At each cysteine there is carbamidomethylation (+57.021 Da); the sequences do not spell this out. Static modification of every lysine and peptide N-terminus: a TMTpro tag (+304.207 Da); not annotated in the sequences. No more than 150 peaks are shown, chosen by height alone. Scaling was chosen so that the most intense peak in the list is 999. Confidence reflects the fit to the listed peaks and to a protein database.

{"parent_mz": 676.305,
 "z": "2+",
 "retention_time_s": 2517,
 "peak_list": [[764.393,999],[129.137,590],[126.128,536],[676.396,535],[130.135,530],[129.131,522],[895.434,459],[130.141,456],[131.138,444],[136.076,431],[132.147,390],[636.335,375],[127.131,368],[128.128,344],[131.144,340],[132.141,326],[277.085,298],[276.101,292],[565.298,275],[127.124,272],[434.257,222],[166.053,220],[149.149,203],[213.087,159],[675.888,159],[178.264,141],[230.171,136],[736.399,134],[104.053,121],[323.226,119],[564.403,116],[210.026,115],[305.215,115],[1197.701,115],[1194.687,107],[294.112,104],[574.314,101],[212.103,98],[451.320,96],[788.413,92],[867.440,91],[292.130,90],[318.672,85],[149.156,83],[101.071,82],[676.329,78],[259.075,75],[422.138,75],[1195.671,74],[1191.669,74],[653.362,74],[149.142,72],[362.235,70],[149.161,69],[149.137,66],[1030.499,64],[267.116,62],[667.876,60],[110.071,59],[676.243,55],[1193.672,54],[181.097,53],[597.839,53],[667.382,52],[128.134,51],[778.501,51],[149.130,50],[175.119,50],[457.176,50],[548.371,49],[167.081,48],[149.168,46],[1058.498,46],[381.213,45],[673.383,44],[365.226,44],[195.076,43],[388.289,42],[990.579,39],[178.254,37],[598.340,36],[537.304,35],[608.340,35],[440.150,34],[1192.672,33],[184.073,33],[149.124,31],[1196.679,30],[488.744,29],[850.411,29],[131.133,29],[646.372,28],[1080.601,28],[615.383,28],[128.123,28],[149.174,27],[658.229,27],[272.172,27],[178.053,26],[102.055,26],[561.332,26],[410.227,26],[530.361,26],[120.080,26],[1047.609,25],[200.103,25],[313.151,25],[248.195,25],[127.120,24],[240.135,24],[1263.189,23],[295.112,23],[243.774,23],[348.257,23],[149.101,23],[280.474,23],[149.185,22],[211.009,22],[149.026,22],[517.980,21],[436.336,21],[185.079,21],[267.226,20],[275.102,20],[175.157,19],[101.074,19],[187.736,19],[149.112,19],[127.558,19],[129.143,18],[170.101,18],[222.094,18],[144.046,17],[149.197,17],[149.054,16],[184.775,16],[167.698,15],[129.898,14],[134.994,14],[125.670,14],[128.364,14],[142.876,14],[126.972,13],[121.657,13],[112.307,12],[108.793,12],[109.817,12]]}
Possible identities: {"EMAQMYQM[+15.9949]": "secure"}
Modified residues: oxidation on M8
Chemical formula: C50[13C]7H91N11[15N]2O18S3
Share of listed intensity explained: 65%
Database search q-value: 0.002
Protein's organism: Mus musculus
Termini: one end was not made by the enzyme
Order not shown by the fragments: none
Identified fragments:
- Imm-Q, 101.071
- Imm-E, 102.055
- Imm-M, 104.053
- reporter ion, 126.128
- reporter ion, 127.120
- reporter ion, 127.124
- reporter ion, 127.131
- reporter ion, 128.123
- reporter ion, 128.128
- reporter ion, 128.134
- reporter ion, 129.131
- reporter ion, 129.137
- reporter ion, 129.143
- reporter ion, 130.135
- reporter ion, 130.141
- reporter ion, 131.133
- reporter ion, 131.138
- reporter ion, 131.144
- reporter ion, 132.141
- reporter ion, 132.147
- Imm-Y, 136.076
- y1, 166.053
- int AQ, 200.103
- int MY-CO, 267.116
- y2-H2O, 276.101
- y2-NH3, 277.085
- int YQ, 292.130
- y2, 294.112
- int MY, 295.112
- intact tag, 305.215
- b1, 434.257
- y3-NH3, 440.150
- y3, 457.176
- a2, 537.304
- b2, 565.298
- a3, 608.340
- b3, 636.335
- a4, 736.399
- b4, 764.393
- a5, 867.440
- b5, 895.434
- a6, 1030.499
- b6, 1058.498

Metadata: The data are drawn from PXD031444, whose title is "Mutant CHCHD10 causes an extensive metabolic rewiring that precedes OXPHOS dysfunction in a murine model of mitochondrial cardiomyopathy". The sample comes from Mus musculus. The digestion used trypsin. Measured on Orbitrap Fusion Lumos (HCD).